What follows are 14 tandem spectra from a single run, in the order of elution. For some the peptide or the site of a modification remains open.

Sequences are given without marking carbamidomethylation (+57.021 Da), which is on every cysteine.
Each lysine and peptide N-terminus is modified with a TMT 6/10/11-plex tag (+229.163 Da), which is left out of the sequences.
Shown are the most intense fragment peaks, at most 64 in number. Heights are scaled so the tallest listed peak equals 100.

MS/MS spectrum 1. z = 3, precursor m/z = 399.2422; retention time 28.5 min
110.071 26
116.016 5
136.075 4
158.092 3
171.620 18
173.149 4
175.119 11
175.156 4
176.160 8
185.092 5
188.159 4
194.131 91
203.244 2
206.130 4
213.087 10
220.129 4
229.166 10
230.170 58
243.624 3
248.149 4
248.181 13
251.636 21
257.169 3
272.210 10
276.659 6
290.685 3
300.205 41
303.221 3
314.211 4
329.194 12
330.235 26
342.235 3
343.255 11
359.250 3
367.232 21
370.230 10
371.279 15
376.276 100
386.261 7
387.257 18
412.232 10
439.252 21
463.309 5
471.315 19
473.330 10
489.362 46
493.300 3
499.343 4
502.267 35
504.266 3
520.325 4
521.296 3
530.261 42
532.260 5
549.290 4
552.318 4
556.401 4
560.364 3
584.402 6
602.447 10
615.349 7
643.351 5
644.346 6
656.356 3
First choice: unknown

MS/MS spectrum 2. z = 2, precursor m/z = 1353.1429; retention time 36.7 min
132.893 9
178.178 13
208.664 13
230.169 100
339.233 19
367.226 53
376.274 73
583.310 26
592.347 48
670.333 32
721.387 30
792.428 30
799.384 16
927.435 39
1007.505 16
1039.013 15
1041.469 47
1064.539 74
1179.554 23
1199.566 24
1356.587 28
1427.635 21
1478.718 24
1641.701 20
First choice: HSESEQNWEAVDGSQAESEK
Certainty: 99%
Could also be: none close
Precursor error: +3.5 ppm
Backbone bonds with an ion: 16 of 19
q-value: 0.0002
Source protein: Cation-independent mannose-6-phosphate receptor (Igf2r, Q07113)
Peak labels: whole tag = 230.17; y8 = 1064.54; y1 = 376.27; b1 = 367.23; y3 = 592.35; b7 = 1041.47; b6 = 927.44; b4 = 670.33; y4 = 721.39; y5 = 792.43; b9 = 1356.59; b3 = 583.31; y12 = 1478.72; y9 = 1179.55; b10 = 1427.64; a1 = 339.23; y7 = 1007.51; b5 = 799.38

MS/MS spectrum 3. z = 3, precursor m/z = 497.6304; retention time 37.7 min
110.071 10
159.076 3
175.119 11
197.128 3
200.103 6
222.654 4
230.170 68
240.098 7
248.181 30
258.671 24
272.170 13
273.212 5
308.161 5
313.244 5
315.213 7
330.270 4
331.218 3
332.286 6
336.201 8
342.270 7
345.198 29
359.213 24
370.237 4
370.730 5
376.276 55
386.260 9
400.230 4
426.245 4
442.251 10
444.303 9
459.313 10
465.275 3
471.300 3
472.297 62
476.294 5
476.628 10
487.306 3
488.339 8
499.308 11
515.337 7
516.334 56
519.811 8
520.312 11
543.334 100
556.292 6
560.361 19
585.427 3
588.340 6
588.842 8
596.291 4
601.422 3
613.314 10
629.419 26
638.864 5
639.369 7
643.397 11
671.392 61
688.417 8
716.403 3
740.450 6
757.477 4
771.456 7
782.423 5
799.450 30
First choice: no reliable match

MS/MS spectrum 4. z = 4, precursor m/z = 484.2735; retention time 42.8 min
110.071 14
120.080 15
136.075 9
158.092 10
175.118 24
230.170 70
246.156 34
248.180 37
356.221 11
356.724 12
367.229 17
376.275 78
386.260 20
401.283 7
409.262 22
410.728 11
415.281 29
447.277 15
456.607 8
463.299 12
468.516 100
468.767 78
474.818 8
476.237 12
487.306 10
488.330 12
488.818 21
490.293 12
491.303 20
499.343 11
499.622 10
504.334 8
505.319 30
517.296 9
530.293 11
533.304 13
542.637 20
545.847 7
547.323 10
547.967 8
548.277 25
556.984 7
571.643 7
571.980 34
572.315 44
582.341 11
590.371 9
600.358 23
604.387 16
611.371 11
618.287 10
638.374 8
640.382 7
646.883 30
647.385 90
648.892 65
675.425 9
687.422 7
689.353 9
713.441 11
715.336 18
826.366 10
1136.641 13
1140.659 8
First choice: no confident match

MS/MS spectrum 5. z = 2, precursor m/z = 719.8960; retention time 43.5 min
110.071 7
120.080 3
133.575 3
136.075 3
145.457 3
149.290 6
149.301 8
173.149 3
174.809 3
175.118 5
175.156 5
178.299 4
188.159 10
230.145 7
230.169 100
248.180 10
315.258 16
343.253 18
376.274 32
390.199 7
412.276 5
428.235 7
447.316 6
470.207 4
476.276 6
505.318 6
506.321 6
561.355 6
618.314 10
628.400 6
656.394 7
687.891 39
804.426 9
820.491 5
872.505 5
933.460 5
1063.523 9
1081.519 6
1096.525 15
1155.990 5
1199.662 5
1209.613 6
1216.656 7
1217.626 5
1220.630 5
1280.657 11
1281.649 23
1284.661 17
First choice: unknown

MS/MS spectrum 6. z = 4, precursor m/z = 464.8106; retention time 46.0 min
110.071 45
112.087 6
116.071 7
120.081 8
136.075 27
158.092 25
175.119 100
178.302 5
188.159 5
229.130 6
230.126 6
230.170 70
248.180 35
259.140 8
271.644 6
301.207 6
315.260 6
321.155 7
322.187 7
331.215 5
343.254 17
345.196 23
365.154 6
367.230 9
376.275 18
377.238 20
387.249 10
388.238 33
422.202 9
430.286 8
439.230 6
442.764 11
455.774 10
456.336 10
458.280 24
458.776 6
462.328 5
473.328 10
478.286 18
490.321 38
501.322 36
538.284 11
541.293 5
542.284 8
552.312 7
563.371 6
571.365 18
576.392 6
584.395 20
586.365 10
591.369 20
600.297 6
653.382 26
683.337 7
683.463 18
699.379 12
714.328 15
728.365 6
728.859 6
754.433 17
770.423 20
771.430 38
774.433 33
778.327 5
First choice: not identified

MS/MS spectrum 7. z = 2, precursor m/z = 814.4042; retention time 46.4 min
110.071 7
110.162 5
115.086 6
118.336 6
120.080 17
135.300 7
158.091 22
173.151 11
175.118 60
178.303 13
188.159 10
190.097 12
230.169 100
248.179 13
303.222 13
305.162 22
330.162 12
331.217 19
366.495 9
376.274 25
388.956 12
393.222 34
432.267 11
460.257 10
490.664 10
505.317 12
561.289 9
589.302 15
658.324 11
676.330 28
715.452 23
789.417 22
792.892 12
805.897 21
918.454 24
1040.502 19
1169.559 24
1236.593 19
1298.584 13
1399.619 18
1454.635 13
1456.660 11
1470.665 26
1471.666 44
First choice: TEESLESTEAFR
Certainty: 95%
Could also be: none close
Precursor error: -0.1 ppm
Backbone bonds with an ion: 8 of 11
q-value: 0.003
Source protein: Calcineurin-binding protein cabin-1 (Cabin1, G3X8Q1)
Peak labels: whole tag = 230.17; y1 = 175.12; y3 = 393.22; b4 = 676.33; b6 = 918.45; y1-NH3 = 158.09; b5 = 789.42; y2-NH3 = 305.16; precursor-NH3^2 = 805.90; b1 = 331.22; immonium F = 120.08; b3 = 589.30; a1 = 303.22; int. ESL = 330.16; a2 = 432.27; b4-H2O = 658.32; b2 = 460.26

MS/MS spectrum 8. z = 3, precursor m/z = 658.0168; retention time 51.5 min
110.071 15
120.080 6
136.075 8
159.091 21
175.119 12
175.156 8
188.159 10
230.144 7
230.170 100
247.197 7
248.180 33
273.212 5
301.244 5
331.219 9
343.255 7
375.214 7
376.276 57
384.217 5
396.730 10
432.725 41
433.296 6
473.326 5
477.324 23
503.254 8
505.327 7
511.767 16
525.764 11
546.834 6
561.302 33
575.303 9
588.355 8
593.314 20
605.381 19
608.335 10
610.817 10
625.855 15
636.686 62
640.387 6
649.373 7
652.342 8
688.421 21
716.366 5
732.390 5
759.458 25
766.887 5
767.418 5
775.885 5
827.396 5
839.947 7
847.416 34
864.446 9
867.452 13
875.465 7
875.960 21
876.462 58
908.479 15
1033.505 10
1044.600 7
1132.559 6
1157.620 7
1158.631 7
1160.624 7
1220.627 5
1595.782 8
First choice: unidentified

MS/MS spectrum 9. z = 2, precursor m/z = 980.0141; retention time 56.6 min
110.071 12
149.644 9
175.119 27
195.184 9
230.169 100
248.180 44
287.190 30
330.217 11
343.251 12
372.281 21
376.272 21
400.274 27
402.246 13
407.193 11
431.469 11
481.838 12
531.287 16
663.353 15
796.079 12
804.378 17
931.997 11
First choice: unidentified

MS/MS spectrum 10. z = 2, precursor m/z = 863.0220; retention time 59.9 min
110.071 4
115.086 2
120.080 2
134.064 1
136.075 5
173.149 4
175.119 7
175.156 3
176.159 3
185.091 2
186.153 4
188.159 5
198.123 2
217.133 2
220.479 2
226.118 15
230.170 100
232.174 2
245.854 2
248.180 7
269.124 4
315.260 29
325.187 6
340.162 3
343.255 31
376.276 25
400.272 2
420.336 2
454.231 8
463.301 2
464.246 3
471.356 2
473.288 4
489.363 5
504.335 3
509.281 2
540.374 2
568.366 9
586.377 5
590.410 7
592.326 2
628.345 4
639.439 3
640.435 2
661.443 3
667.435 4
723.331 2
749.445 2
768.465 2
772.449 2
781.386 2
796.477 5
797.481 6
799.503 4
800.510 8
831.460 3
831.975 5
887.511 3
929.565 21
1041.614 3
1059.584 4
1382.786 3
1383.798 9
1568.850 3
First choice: LPQVEPGNATLK
Certainty: 95%
Could also be: none close
Precursor error: +3.3 ppm
Backbone bonds with an ion: 8 of 11
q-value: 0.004
Source protein: Breast cancer type 1 susceptibility protein homolog (Brca1, P48754)
Peak labels: whole tag = 230.17; b1 = 343.26; a1 = 315.26; y1 = 376.28; y7 = 929.57; b3 = 568.37; int. PQVE = 454.23; y3 = 590.41; int. PQV = 325.19; y2 = 489.36; b5 = 796.48; b4 = 667.44; int. PGN = 269.12; int. PGNA = 340.16; y4 = 661.44; y11 = 1382.79; a4 = 639.44; a3 = 540.37

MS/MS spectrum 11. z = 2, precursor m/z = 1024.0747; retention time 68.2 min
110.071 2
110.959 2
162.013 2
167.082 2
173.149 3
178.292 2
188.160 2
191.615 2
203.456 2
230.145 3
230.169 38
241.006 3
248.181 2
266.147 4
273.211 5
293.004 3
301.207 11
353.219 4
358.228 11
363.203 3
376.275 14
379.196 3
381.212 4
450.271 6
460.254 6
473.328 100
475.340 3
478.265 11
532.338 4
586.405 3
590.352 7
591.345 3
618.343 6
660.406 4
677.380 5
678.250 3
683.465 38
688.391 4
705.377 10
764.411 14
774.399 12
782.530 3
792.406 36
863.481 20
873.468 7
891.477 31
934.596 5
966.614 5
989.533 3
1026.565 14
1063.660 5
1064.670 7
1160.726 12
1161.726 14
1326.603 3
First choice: not identified

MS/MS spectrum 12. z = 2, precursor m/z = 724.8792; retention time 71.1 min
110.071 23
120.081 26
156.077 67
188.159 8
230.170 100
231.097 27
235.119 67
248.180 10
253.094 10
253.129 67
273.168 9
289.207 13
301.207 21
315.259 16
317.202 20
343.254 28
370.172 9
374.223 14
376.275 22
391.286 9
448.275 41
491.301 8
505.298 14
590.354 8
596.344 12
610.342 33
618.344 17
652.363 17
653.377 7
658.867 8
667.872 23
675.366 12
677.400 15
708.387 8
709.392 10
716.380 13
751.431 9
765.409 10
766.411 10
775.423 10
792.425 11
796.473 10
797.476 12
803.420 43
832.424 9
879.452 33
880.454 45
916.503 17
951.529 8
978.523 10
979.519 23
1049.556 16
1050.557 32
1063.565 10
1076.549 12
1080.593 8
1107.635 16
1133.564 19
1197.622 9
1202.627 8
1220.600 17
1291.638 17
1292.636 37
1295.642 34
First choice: unassigned

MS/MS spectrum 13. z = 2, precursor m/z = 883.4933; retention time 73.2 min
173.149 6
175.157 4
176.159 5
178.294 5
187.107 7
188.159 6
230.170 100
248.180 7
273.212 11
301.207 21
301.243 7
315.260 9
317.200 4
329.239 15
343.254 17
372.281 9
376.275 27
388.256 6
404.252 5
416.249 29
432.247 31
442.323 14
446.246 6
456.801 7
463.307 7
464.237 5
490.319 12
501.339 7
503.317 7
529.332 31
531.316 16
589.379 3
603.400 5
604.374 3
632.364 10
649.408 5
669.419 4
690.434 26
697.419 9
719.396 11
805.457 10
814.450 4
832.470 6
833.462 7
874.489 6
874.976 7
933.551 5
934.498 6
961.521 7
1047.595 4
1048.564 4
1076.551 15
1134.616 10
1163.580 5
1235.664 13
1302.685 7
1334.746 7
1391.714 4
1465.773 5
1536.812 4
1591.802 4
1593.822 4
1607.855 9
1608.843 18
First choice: AMVTSLEDSLNK
Certainty: 99%
Could also be: none close
Precursor error: +1.3 ppm
Backbone bonds with an ion: 11 of 11
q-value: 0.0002
Source protein: Nucleoprotein TPR (Tpr, F6ZDS4)
Peak labels: whole tag = 230.17; b2 = 432.25; y1 = 376.28; y4 = 690.43; b1 = 301.21; b3 = 531.32; b8 = 1076.55; y9 = 1235.66; y2 = 490.32; b5 = 719.40; a1 = 273.21; y5 = 805.46; b4 = 632.36; y8 = 1134.62; precursor-NH3^2 = 874.98; y10 = 1334.75; b7 = 961.52; a3 = 503.32; b6 = 832.47; precursor-H2O^2 = 874.49; y6 = 934.50; b9 = 1163.58; a2 = 404.25; y11 = 1465.77; y3 = 603.40; y7 = 1047.60

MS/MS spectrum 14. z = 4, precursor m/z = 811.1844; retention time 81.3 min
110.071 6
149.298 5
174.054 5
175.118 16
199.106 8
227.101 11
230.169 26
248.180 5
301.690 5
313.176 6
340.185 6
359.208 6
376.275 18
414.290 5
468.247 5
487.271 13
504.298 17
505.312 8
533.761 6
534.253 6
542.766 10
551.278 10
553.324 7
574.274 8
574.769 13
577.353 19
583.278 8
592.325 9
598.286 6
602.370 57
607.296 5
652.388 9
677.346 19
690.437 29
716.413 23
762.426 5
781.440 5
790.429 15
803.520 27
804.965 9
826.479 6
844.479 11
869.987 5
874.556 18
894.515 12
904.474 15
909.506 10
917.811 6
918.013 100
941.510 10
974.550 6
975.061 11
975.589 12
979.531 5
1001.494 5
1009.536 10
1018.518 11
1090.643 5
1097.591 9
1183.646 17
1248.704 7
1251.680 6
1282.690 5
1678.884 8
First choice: unassigned

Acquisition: Organisms in this study: Homo sapiens and Mus musculus. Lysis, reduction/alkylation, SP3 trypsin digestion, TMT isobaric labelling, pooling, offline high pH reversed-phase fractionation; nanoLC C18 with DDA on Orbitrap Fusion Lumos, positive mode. Experimental condition: method: TMT isobaric labelling, high pH reversed-phase fractionation, nanoLC-MS/MS DDA; fraction: fraction 3. Protease: trypsin. The fragmentation method was HCD.